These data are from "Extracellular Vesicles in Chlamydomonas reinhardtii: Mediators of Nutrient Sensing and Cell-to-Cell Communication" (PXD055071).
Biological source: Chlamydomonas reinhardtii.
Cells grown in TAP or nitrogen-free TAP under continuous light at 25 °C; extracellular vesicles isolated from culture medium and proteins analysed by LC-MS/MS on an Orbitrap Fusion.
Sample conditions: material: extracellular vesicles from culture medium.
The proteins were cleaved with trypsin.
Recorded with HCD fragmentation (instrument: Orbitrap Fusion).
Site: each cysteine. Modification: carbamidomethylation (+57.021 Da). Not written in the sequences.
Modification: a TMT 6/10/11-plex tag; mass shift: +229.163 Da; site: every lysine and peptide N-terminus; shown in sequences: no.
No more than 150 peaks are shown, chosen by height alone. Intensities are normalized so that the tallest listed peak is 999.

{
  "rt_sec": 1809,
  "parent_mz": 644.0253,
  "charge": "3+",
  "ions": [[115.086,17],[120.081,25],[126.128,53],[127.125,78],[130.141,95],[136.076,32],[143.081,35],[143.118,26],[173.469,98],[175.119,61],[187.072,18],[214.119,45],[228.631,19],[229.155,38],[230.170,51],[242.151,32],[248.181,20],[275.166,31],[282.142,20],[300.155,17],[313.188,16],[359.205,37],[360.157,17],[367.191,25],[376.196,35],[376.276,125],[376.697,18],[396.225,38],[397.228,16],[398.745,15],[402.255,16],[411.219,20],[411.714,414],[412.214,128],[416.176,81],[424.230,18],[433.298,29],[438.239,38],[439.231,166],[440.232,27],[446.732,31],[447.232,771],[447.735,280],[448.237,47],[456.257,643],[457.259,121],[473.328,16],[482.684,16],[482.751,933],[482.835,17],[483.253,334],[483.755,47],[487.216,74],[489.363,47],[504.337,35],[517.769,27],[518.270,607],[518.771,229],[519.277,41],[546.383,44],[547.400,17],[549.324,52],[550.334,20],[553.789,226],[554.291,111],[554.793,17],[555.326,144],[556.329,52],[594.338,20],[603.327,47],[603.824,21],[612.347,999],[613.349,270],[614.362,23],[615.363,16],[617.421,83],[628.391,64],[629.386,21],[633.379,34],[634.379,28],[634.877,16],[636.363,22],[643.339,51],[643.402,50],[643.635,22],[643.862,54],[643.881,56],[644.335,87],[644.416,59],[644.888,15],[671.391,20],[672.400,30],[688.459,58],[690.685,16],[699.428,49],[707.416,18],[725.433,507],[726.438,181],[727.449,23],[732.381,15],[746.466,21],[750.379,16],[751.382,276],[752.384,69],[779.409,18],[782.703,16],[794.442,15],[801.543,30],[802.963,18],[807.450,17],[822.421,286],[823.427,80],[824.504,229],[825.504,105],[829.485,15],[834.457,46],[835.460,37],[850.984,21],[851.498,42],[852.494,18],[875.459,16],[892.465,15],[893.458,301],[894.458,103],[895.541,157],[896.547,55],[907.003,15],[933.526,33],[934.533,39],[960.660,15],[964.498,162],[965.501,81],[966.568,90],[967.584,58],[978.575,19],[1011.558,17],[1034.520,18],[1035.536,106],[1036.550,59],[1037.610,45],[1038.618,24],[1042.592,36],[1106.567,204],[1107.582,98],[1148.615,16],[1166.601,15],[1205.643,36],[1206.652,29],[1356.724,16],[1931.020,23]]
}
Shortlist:
1. TAFSDAAAAAVLGVPPSR, 0.99
Protein match: SAM domain-containing protein (CHLRE_16g687966v5, A0A2K3CW66)
Neutral mass: 1929.054 Da
Stretches of unproven order: T1-A2, P16-S17
Labelled peaks: internal-AA-28 115.086, immonium F 120.081, reporter 126.128, reporter 127.125, reporter 130.141, internal-AA 143.081, y1 175.119, internal-DA 187.072, internal-AAA 214.119, y4^2 228.631, tag ion 230.170, internal-AAV 242.151, internal-AAAV 313.188, y3 359.205, b2 402.255, y4-17 439.231, y4-17+i 440.232, y4 456.257, y4+i 457.259, b3 549.324, y5 555.326, y5+i 556.329, y6-18 594.338, y6 612.347, y6+i 613.349, b4 636.363, y7-18 707.416, y7 725.433, y7+i 726.438, b5 751.382, b5+i 752.384, b6 822.421, b6+i 823.427, y8 824.504, y8+i 825.504, b7-18 875.459, b7 893.458, b7+i 894.458, y9 895.541, y9+i 896.547, b8 964.498, b8+i 965.501, y10 966.568, b9 1035.536, y11 1037.610, y11+i 1038.618, b10 1106.567, b11 1205.643, b11+i 1206.652